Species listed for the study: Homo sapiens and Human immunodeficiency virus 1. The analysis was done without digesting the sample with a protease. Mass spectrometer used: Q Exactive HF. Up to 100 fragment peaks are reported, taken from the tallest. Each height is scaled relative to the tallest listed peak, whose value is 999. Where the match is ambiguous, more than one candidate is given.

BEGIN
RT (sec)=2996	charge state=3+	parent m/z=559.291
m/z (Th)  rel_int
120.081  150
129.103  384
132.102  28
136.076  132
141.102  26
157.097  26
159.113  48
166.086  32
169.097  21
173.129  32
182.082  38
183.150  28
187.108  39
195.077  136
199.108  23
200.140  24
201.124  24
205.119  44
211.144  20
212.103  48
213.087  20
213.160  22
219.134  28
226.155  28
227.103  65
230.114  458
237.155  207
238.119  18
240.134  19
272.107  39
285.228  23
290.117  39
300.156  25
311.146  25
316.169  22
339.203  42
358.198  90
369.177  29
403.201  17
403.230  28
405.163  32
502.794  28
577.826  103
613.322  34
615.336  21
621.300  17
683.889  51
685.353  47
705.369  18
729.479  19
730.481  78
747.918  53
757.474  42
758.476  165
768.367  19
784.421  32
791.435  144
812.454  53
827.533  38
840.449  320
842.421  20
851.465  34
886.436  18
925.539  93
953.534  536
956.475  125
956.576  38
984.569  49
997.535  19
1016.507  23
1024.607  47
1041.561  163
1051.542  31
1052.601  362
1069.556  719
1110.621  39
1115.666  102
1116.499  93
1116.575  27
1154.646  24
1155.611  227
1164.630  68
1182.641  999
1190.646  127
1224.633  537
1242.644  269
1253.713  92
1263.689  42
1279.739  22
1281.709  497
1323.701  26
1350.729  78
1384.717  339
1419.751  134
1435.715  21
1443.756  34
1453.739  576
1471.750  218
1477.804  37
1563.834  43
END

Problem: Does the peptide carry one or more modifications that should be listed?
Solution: No, none.

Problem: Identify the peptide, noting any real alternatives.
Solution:
1. TQPLQHHNLLVCSVS (99%)

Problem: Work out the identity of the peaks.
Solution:
b10	1182.641
b9	1069.556
b13-H2O	1453.739
b11	1281.709
b2	230.114
b12	1384.717
b13	1471.750
a9	1041.561
b8	956.475
a11	1253.713
b10-H2O	1164.630
b2-H2O	212.103
y2	205.119
int(QPL)	339.203
b11-H2O	1263.689
int(VCS)	290.117
int(VCS-H2O)	272.107
y2-H2O	187.108
a13	1443.756
int(PLQHH)	613.322
b9-H2O	1051.542
a10	1154.646
int(LVC)	316.169
b7	842.421
b2-NH3	213.087
b6	705.369
int(LVCS)	403.201

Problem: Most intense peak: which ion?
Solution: mz=1182.641; ion=b10; description=the first 10 residues (TQPLQHHNLL), charge 1+